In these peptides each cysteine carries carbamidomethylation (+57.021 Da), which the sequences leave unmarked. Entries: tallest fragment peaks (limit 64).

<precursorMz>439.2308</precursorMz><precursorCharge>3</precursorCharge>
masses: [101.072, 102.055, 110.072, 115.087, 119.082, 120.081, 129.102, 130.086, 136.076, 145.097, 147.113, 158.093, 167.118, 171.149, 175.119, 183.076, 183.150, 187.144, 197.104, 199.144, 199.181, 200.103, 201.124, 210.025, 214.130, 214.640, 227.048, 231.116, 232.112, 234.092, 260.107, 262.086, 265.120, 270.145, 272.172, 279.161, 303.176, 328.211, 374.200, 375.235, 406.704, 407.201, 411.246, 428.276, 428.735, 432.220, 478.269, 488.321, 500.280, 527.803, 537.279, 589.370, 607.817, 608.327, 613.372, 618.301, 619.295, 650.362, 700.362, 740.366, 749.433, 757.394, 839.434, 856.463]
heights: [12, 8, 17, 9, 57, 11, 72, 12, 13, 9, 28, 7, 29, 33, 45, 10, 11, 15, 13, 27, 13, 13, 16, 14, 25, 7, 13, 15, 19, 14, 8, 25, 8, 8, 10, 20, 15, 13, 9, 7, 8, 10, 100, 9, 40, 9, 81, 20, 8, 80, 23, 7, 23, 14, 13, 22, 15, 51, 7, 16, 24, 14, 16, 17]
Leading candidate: TCVVVAEERPR
Match probability: 0.99
Formula: C54H94N18O18S
Cleavages seen: 9 of 10
Observed mass: 1314.671 Da
Fragment ions: E immonium 102.055, y1-NH3+ 158.093, y1+ 175.119, y3++ 214.640, a2+ 234.092, b2+ 262.086, y2+ 272.172, y4++ 279.161, y3-NH3+ 411.246, y3+ 428.276, y7++ 428.735, y8++ 478.269, y9++ 527.803, y10++ 607.817, y6-NH3+ 740.366, y6+ 757.394, y7-NH3+ 839.434, y7+ 856.463

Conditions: The study's record names Mus musculus and Rattus norvegicus. The protease here was trypsin.